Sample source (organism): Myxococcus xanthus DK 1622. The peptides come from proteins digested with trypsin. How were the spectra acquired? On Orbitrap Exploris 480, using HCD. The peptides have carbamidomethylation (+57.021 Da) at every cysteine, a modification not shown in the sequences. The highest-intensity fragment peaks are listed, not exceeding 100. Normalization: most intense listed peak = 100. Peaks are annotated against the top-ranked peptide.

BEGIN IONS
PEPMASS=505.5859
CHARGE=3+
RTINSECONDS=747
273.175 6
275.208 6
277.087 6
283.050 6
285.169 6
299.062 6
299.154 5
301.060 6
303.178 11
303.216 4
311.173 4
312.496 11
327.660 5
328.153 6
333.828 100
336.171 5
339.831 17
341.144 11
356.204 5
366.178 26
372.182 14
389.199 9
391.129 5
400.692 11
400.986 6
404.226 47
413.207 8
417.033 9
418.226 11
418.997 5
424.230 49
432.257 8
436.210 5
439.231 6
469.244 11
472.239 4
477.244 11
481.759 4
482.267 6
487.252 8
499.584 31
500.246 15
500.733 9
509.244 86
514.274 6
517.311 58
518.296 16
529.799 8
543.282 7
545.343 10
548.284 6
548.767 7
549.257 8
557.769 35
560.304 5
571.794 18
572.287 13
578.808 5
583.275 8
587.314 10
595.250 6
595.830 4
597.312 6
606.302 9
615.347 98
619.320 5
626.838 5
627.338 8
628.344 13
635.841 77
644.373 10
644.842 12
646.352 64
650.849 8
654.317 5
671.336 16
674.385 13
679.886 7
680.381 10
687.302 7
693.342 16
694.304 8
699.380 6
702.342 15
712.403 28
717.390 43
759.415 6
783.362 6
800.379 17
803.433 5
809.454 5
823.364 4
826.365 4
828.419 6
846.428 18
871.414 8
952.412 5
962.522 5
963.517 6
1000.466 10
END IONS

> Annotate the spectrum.
| m/z | ion |
|---|---|
| 635.841 | y(10)++ |
| 424.230 | y(10)+++ |
| 499.584 | parent-H2O+++ |
| 674.385 | y(5)+ |
| 587.314 | y(9)++ |
| 545.343 | y(4)+ |
| 529.799 | y(8)++ |
| 627.338 | y(10)-NH3++ |
| 432.257 | y(3)+ |
| 595.250 | b(5)-H2O+ |
| 273.175 | y(4)++ |
| 952.412 | b(8)-H2O+ |
| 626.838 | y(10)-H2O++ |
| 803.433 | y(6)+ |
| 578.808 | y(9)-NH3++ |
| 823.364 | b(7)-H2O+ |
| 303.216 | y(2)+ |

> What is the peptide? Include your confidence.
EDPDRVEELERK
Chance of being right: 99%
Alternatives: none
Likely co-fragmented peptide: M[+15.9949]ENLGTAGARPPPPPGGEKK (4+), giving y(2)+ 275.208, b(2)+ 277.087, b(3)+ 391.129, y(5)+ 518.296, y(6)+ 615.347, y(7)+ 712.403, y(8)+ 809.454